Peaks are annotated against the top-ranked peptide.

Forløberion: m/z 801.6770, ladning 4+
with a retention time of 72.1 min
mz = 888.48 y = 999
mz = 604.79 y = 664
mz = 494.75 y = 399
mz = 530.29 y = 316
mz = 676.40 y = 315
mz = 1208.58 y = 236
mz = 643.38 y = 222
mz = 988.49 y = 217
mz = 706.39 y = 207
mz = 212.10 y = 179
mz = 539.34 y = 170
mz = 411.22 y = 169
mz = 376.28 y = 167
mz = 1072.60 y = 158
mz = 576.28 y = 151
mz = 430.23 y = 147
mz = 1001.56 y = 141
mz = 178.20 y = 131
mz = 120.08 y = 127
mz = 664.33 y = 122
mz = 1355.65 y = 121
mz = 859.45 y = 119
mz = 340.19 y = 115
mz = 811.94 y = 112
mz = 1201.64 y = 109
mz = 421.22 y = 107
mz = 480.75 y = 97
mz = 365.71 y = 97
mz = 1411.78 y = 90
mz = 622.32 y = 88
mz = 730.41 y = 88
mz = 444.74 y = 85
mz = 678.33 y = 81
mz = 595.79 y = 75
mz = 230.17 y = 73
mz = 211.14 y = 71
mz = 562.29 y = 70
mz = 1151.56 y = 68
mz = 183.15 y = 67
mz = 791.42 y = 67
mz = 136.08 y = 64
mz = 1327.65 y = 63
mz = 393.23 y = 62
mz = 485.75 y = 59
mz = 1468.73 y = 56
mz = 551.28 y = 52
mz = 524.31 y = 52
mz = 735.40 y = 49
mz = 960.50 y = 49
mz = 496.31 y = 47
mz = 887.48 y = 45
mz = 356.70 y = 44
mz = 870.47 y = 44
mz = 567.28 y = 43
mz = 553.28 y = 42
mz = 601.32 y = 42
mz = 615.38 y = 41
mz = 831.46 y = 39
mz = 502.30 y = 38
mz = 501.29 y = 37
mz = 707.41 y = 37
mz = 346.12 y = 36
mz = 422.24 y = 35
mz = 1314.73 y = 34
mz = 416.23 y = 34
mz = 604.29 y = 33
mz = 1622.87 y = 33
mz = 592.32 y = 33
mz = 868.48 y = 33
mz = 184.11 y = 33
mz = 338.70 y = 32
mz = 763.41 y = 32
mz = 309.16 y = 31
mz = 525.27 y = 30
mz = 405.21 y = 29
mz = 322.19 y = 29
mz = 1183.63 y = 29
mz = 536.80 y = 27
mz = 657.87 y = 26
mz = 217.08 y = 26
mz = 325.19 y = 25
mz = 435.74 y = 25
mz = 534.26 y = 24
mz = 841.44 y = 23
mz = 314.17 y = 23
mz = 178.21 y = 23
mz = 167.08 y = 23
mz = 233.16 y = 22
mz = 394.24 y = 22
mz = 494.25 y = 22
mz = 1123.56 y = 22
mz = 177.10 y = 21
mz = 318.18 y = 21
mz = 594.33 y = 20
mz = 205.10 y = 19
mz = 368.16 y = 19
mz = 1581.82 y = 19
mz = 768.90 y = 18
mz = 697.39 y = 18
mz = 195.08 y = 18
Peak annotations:
120.08 → imm(F)
136.08 → imm(Y)
177.10 → internal-GF-CO
183.15 → internal-LP-CO
184.11 → internal-PN-CO
205.10 → internal-GF
211.14 → internal-LP
212.10 → internal-PN
217.08 → internal-SE
230.17 → cleaved tag
309.16 → internal-PNP
314.17 → internal-LEA
318.18 → internal-GFL
322.19 → b3^2
325.19 → internal-LPN
338.70 → y3^2
340.19 → internal-PLE
346.12 → internal-SEE
356.70 → b4-H2O^2
365.71 → b4^2
368.16 → internal-YGF
376.28 → y1
393.23 → b1
411.22 → internal-PLEA
421.22 → b5-H2O^2
422.24 → internal-LPNP
430.23 → b5^2
435.74 → y5-H2O^2
444.74 → y5^2
485.75 → b6-H2O^2
494.75 → b6^2
501.29 → y6^2
502.30 → a2
524.31 → internal-PLEAL
530.29 → b2
536.80 → y7^2
539.34 → y2
551.28 → internal-PNPLE
567.28 → b7-H2O^2
576.28 → b7^2
592.32 → y8-H2O^2
595.79 → b8-H2O^2
601.32 → y8^2
604.79 → b8^2
615.38 → a3
622.32 → internal-PNPLEA
643.38 → b3
657.87 → y9^2
676.40 → y3
678.33 → b9^2
697.39 → y10-H2O^2
706.39 → y10^2
730.41 → b4
763.41 → y11^2
791.42 → y4
811.94 → y12^2
831.46 → a5
841.44 → b5-H2O
859.45 → b5
868.48 → y13^2
870.47 → y5-H2O
888.48 → y5
960.50 → a6
988.49 → b6
1001.56 → y6
1072.60 → y7
1123.56 → a7
1151.56 → b7
1183.63 → y8-H2O
1201.64 → y8
1208.58 → b8
1314.73 → y9
1327.65 → a9
1355.65 → b9
1411.78 → y10
1468.73 → b10
1581.82 → b11
1622.87 → y12
Assignment: [TMT6plex]-YHISEEYGFLLPNPLEALPDHYK[TMT6plex] - very high, 99%
Chemical formula: C146[13C]8H225N31[15N]2O41
Error: +1.4 ppm
Bonds covered: 22 of 22
Protein: Indoleamine 2,3-dioxygenase 2 (Ido2, Q8R0V5)
Residues: 19-41
Taxon: Mus musculus
Observed mass: 3202.679 Da
Stretches of unproven order: none

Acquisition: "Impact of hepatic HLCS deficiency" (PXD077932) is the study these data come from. Material from Mus musculus was analysed. The sample: run type: fraction series; material: liver; genotype: Hlcs floxed; time: 24 h fasted; tmt mix: eGFP-injected control and iCre-injected Hlcs liver knockout; fraction: 9. The sample was digested using trypsin. Fragmentation: HCD; instrument: Orbitrap Fusion Lumos.